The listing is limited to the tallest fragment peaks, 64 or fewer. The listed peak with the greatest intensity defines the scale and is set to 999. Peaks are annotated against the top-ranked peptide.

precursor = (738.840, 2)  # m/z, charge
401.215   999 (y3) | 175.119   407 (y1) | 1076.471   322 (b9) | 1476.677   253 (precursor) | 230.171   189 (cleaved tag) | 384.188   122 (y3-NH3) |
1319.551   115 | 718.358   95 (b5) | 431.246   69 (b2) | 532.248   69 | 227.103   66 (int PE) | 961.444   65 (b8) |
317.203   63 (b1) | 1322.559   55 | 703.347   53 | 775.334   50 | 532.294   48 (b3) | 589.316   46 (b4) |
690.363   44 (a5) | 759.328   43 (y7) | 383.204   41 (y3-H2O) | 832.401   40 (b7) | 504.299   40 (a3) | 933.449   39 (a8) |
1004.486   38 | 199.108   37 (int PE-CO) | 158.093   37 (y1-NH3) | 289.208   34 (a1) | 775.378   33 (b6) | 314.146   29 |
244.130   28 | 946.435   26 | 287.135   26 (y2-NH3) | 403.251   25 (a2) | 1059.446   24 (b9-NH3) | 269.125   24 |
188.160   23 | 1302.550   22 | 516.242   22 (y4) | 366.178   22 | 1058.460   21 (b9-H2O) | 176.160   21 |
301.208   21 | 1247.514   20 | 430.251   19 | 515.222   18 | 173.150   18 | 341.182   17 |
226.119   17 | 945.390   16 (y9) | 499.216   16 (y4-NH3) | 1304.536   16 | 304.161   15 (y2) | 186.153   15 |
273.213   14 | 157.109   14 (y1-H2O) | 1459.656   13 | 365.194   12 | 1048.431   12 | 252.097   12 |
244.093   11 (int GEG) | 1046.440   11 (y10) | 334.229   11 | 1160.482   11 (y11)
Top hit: [TMT6plex]-SNTGEGGEDPER
How sure: high, 99%
PTMs: a TMT 6/10/11-plex tag on the N-terminus; Theoretical neutral mass: 1475.6691 Da; Bond coverage: 11 of 11; Neutral mass: 1475.665 Da

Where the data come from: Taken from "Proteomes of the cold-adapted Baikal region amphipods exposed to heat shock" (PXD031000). The sample: organism: Eulimnogammarus verrucosus; material: whole body; mixed conditions: heat shock (24.6 °C, 24 h), control 6 °C before and after exposition, pooled reference. Protein digestion was performed with trypsin. MS/MS acquired on Q Exactive. Fragments with a clear isotope pattern were recalculated as singly charged ions.